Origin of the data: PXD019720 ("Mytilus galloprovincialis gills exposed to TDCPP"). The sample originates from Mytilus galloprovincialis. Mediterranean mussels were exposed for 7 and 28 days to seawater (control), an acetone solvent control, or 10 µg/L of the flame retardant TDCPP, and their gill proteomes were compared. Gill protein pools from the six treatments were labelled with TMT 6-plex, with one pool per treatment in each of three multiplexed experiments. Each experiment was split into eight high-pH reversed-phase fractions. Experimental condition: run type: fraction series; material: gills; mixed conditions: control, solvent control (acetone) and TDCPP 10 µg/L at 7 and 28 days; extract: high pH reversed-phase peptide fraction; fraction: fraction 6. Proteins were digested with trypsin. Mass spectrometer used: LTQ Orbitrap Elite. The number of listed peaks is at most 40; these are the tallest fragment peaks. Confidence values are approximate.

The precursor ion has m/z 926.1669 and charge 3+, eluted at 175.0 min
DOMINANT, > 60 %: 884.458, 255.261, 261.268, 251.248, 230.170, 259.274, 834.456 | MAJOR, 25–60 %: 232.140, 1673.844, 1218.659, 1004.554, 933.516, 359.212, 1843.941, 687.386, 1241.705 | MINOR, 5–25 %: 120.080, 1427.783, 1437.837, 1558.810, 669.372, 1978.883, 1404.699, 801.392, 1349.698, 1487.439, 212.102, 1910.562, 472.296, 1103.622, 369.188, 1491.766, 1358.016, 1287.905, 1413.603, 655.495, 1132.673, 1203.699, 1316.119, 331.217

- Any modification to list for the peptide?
  Affirmative: a TMT 6/10/11-plex tag on the N-terminus and a TMT 6/10/11-plex tag on K13.

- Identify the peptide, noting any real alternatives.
  1. (+229.16)-ELGGTFVAVDMWK(+229.16)PNVQVDGR (confidence 99%)

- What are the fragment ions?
  120.08: immonium F
212.10: internal PN
230.17: whole tag
232.14: y2
331.22: a1
359.21: b1
472.30: b2
669.37: b5-H2O
687.39: b5
834.46: b6
884.46: y8
933.52: b7
1004.55: b8
1103.62: b9
1218.66: b10
1241.71: y9
1349.70: b11
1427.78: y10
1558.81: y11
1673.84: y12
1843.94: y14

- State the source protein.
  DJ-1/PfpI domain-containing protein (MGAL_10B009790, A0A8B6DHR2), residues 203 to 223.